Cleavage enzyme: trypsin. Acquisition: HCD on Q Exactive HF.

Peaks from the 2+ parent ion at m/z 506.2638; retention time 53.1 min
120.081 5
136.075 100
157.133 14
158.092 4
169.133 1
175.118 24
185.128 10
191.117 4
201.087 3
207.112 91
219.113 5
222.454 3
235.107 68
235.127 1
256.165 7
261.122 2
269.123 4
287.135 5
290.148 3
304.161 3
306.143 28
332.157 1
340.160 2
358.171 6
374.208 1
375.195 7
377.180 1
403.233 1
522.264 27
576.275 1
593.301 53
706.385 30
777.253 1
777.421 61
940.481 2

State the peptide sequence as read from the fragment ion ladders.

The 2+ precursor ion, m/z 506.2638, has neutral mass 1010.513 Da.

Reading from the C-terminal end, the y series starts at water plus a proton (19.018):
y1 175.118: +156.100 = R
y2 304.161: +129.043 = E
y3 375.195: +71.034 = A
y4 522.264: +147.069 = F
y5 593.301: +71.037 = A
y6 706.385: +113.084 = L/I
y7 777.421: +71.036 = A
y8 940.481: +163.060 = Y
From the final y ion to the whole peptide (MH+): 71.04 = A

We read the b series from the N-terminus, starting from a proton (1.007):
b2 235.107: +234.100 = a mass that would fit A + Y, or F + S, or H + P
b3 306.143: +71.036 = A

The matching sequence is AYALAFAER, which has a calculated mass of 1010.519 Da. Telling L from I takes more than these masses.

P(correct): 99%
What each peak is: 120.081: F immonium | 136.075: Y immonium | 157.133: internal AL-CO | 158.092: y1-NH3+ | 175.118: y1+ | 185.128: internal AL | 191.117: internal AF-CO | 201.087: internal AE | 207.112: a2+ | 219.113: internal AF | 235.107: b2+ | 256.165: internal ALA | 287.135: y2-NH3+ | 290.148: internal AFA | 304.161: y2+ | 306.143: b3+ | 358.171: y3-NH3+ | 375.195: y3+ | 403.233: internal ALAF | 522.264: y4+ | 576.275: y5-NH3+ | 593.301: y5+ | 706.385: y6+ | 777.421: y7+ | 940.481: y8+